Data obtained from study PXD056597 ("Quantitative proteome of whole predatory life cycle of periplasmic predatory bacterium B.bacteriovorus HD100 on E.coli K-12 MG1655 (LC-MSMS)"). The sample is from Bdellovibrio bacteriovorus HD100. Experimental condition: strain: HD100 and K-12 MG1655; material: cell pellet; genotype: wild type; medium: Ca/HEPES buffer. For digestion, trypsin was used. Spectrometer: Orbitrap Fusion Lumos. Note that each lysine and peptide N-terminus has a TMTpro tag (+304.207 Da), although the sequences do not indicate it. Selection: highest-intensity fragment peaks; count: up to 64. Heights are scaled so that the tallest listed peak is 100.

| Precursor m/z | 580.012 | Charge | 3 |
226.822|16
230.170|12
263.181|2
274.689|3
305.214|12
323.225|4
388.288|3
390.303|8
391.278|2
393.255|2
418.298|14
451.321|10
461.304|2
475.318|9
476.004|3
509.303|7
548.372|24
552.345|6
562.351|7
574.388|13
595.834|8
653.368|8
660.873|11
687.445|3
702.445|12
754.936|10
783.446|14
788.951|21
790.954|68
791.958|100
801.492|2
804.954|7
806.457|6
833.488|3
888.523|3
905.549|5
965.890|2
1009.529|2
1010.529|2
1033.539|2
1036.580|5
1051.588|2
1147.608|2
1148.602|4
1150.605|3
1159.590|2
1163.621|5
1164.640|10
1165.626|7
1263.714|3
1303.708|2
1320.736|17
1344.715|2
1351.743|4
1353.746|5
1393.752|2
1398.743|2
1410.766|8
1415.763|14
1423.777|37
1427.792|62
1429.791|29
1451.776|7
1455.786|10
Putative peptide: IGVQMSNRPK (secure)
Mods: only the fixed ones
Chemical formula: C63[13C]14H134N18[15N]4O20S
Theoretical neutral mass: 1737.0217 Da
Share of listed intensity explained: 26%
Protein: D-alanyl-D-alanine carboxypeptidase (Bd3459, Q6MHT0)
Species: Bdellovibrio bacteriovorus
Neutral mass: 1737.014 Da
Residues whose order the peaks leave open: S6-R8
Annotation: 274.689 = y2 2+ | 305.214 = cleaved tag | 390.303 = a1 | 418.298 = b1 | 451.321 = y1 | 475.318 = b2 | 548.372 = y2 | 574.388 = b3 | 595.834 = b8 2+ | 660.873 = y9 2+ | 687.445 = y3-NH3 | 702.445 = b4 | 801.492 = y4-NH3 | 833.488 = b5 | 888.523 = y5-NH3 | 905.549 = y5 | 1036.580 = y6 | 1164.640 = y7 | 1263.714 = y8 | 1303.708 = y9-NH3 | 1320.736 = y9